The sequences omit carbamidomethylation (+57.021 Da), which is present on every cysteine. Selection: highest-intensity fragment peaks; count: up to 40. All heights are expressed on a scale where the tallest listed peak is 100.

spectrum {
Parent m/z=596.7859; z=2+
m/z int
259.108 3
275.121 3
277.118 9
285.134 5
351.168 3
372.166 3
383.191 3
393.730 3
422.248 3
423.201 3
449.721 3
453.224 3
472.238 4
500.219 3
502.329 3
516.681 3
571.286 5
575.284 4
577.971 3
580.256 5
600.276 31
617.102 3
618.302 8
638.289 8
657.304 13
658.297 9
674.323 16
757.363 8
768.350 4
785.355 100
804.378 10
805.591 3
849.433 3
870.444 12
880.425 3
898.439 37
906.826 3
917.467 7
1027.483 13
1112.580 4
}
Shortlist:
#1 HFSVEGQLEF	almost certain, 99%
Modified residues: none
Formula: C55H77N13O17
Theoretical neutral mass: 1191.5560 Da
Precursor error: +1.0 ppm
Explained intensity: 68%
Neutral mass: 1191.557 Da
Termini: one end was not made by the enzyme
Residues the ladder does not order: H1-F2, V4-E5
Ions assigned: 785.355 = b7, 898.439 = b8, 600.276 = b5, 657.304 = b6, 1027.483 = b9, 870.444 = a8, 804.378 = y7-NH3, 277.118 = y2-H2O, 757.363 = a7, 285.134 = b2, 575.284 = y5-H2O, 880.425 = b8-H2O, 449.721 = b8++, 453.224 = b4-H2O, 372.166 = b3

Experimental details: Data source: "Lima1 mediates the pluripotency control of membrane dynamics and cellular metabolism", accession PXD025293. The sample was obtained from Mus musculus. Conditions of this sample: treatment: proximity-dependent biotinylation of Lima1 interactors; extract: anti-biotin antibody enrichment of biotinylated peptides. The digestion used trypsin. Recorded on timsTOF Pro. These are deconvoluted peaks, so an ion of higher charge, the precursor included, can appear at its 1+ m/z.